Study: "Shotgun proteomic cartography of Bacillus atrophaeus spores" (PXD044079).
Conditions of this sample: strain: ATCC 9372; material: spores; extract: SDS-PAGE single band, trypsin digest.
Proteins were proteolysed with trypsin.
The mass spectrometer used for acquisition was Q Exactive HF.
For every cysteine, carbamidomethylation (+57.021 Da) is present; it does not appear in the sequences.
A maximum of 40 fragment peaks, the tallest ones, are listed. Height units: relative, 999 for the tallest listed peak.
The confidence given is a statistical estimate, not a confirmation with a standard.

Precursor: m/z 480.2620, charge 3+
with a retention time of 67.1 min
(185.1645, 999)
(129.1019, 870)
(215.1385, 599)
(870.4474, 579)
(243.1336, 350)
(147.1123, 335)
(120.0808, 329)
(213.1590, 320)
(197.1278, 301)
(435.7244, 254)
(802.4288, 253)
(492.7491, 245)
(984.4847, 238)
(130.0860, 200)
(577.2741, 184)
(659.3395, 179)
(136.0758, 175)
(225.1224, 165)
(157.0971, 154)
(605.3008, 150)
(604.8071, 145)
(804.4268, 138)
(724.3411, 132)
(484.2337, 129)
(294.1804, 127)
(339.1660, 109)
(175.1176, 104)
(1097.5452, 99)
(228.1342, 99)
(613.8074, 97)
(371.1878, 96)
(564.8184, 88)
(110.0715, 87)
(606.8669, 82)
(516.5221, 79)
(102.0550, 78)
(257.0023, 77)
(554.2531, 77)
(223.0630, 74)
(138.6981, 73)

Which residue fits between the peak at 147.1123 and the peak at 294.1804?
Measured gap 147.0681 versus residue mass 147.0684: a match to phenylalanine (F).

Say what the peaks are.
147.1123: y(1) +K
294.1804: y(2) +F
197.1278: y(3)++ +V
659.3395: y(5) +HE
870.4474: y(7) +PN
435.7244: y(7)++
984.4847: y(8) +N
492.7491: y(8)++
613.8074: y(10)++ +EI
213.1590: b(2) +VL
129.1019: y(1)-H2O
130.0860: y(1)-NH3
484.2337: y(8)-NH3++
604.8071: y(10)-H2O++
605.3008: y(10)-NH3++
185.1645: a(2)
215.1385: int(LE-CO)
225.1224: int(LE-H2O)
228.1342: int(IN)
243.1336: int(LE)
577.2741: int(PNHEV)
724.3411: int(PNHEVF)
102.0550: E immonium
110.0715: H immonium
120.0808: F immonium

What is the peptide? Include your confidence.
VLEINPNHEVFK
Est. probability: 0.99

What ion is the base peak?
Identity of m/z 185.1645: a(2) - the first 2 residues (VL), charge 1+, minus CO.